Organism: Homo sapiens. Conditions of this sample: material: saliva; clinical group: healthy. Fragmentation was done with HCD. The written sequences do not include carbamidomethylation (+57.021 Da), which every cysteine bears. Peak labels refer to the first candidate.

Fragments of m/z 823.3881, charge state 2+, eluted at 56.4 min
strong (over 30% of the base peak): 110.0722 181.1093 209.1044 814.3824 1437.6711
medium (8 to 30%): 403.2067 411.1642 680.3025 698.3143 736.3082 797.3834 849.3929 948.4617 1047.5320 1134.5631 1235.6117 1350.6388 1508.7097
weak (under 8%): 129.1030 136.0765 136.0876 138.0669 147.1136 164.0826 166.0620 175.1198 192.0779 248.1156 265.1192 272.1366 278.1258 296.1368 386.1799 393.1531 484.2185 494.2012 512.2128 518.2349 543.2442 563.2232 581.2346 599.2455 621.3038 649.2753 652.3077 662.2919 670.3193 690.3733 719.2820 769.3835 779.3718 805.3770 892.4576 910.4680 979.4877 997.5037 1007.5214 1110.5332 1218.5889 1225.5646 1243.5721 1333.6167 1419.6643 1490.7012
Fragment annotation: {"110.07": "H immonium", "175.12": "y1", "181.11": "a2", "209.10": "b2", "272.14": "y2-NH3", "278.13": "b3-H2O", "296.14": "b3", "386.18": "y3-NH3", "393.15": "b4-H2O", "403.21": "y3", "411.16": "b4", "484.22": "a5", "494.20": "b5-H2O", "512.21": "b5", "518.23": "y4", "581.23": "b6-H2O", "599.25": "b6", "649.28": "y5", "670.32": "a7", "680.30": "b7-H2O", "698.31": "b7", "719.28": "y6-NH3", "736.31": "y6", "769.38": "a8", "779.37": "b8-H2O", "797.38": "b8", "814.38": "precursor-H2O 2+", "849.39": "y7", "892.46": "b9-H2O", "910.47": "b9", "948.46": "y8", "979.49": "b10-H2O", "997.50": "b10", "1047.53": "y9", "1110.53": "b11-H2O", "1134.56": "y10", "1218.59": "y11-NH3", "1225.56": "b12-H2O", "1235.61": "y11", "1243.57": "b12", "1333.62": "y12-NH3", "1350.64": "y12", "1419.66": "y13-H2O", "1437.67": "y13", "1490.70": "y14-H2O", "1508.71": "y14"}
Peptide: HASDTSVVLSMDNNR (prob. 0.99)
Mods: none; Formula: C65H108N22O26S; Monoisotopic mass: 1644.7526 Da; Intensity explained: 93%; Bond coverage: 13 of 14; Neutral mass: 1644.762 Da; Order taken from the database: none